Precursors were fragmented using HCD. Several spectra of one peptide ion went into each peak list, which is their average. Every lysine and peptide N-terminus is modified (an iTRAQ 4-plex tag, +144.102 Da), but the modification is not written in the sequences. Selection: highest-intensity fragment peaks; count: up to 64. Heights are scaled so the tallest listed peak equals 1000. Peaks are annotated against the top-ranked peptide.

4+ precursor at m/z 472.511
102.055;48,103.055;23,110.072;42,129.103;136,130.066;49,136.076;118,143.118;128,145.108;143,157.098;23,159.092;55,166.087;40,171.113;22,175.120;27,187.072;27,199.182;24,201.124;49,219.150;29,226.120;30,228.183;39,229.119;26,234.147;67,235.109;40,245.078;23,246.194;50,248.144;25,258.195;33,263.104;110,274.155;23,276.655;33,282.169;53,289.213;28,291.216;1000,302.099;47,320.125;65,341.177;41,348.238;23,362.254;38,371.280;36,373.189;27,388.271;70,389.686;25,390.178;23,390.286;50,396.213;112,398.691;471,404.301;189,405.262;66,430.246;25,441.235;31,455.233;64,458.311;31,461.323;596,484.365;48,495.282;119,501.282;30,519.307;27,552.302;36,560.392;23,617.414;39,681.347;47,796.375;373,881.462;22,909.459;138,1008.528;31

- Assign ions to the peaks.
  102.055 immonium E
110.072 immonium H
129.103 internal VG-28
143.118 internal GL-28
145.108 intact tag
157.098 internal VG
171.113 internal GL
187.072 internal GE
201.124 internal DL-28
229.119 internal DL
235.109 internal FD-28
245.078 internal ED
248.144 b3(2+)
263.104 internal FD
276.655 b4(2+)
282.169 b1
291.216 y1
302.099 internal GED
320.125 internal FDG
341.177 b5(2+)
389.686 b6-18(2+)
390.178 b6-17(2+)
396.213 b2
398.691 b6(2+)
404.301 y2
455.233 b7(2+)
461.323 y3
495.282 b3
552.302 b4
560.392 y4
617.414 y5
681.347 b5
796.375 b6
881.462 a7
909.459 b7
1008.528 b8

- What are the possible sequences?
  HNVGEDLVFDGVGLK, confident

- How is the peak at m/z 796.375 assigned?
  Ion: b6. m/z: 796.375. Corresponds to the first 6 residues (HNVGED), charge 1+.

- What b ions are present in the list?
  b1, b2, b3, b4, b5, b6, b7 and b8.

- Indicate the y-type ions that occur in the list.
  y1, y2, y3, y4 and y5.